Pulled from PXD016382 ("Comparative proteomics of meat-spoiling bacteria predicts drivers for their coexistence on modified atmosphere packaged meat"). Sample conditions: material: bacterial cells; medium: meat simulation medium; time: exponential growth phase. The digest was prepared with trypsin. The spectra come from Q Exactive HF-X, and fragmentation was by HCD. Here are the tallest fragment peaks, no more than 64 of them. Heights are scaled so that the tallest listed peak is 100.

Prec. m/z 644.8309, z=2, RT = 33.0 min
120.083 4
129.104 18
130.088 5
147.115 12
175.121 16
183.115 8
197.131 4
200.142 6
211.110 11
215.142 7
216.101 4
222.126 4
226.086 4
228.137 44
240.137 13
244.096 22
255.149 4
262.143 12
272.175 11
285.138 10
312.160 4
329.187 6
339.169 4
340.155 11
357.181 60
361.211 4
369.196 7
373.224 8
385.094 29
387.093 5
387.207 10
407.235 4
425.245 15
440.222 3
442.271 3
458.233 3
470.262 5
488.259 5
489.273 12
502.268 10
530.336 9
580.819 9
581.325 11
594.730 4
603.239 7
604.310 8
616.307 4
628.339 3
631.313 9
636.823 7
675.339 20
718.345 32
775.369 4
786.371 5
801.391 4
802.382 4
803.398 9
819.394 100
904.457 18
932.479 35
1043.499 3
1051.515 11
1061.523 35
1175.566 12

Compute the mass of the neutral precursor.
With 1.00728 as the proton mass, (m/z − 1.00728) × 2 = 1287.647 Da.

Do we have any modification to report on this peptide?
No modifications to list.

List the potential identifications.
1. INEITSEETPR: near certain, 99%

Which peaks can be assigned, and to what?
175.121: y1 | 197.131: internal-IT-H2O | 200.142: a2 | 211.110: b2-NH3 | 215.142: internal-IT | 216.101: internal-NE-CO | 226.086: internal-NE-H2O | 228.137: b2 | 244.096: internal-NE | 255.149: y2-NH3 | 272.175: y2 | 329.187: a3 | 339.169: b3-H2O | 340.155: b3-NH3 | 357.181: b3 | 373.224: y3 | 442.271: a4 | 458.233: y8-NH3++ | 470.262: b4 | 502.268: y4 | 631.313: y5 | 718.345: y6 | 801.391: y7-H2O | 819.394: y7 | 932.479: y8 | 1061.523: y9 | 1175.566: y10

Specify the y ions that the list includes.
y1, y2, y3, y4, y5, y6, y7, y8, y9 and y10.